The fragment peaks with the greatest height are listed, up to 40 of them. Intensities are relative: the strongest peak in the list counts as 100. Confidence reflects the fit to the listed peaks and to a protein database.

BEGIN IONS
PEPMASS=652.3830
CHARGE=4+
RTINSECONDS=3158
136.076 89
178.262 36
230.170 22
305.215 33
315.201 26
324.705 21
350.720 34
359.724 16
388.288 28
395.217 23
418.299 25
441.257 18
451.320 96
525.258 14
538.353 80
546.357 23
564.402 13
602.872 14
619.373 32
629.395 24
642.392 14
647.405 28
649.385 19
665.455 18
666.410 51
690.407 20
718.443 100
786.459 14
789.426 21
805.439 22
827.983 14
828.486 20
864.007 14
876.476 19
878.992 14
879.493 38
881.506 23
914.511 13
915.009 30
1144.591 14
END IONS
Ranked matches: {"(+304.21)-LQTAYAGEK(+304.21)ADAIQSK(+304.21)": "secure, 99%"}
Modified residues: a TMTpro tag on the N-terminus, a TMTpro tag on K9 and a TMTpro tag on K16
Calculated monoisotopic mass: 2605.4897 Da
Error: +5.1 ppm
Matched intensity: 62%
Bond coverage: 11 of 15
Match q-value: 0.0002
From protein: Spectrin beta chain, erythrocytic (Sptb, P15508)
Measured neutral mass: 2605.503 Da
Stretches of unproven order: G7-D11
Peaks accounted for: 451.32 y1 +K(+304.21) | 538.35 y2 +S | 666.41 y3 +Q | 827.98 y10++ | 418.30 b1 +(+304.21)-L | 546.36 b2 +Q | 647.41 b3 +T | 718.44 b4 +A | 881.51 b5 +Y | 878.99 b11++ | 914.51 b12++ +A | 649.39 y3-NH3 | 324.71 y3-H2O++ | 629.40 b3-H2O | 619.37 int(GEK(+304.21)) | 690.41 int(AGEK(+304.21)) | 136.08 immonium Y | 305.22 tag ion | 828.49 y10++ M+1

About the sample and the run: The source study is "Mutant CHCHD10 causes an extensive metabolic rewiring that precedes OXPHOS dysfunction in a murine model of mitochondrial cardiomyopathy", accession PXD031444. The sample material stems from Mus musculus. Conditions of this sample: material: heart. Protein cleavage by trypsin. The spectra come from Orbitrap Fusion Lumos, and fragmentation was by HCD.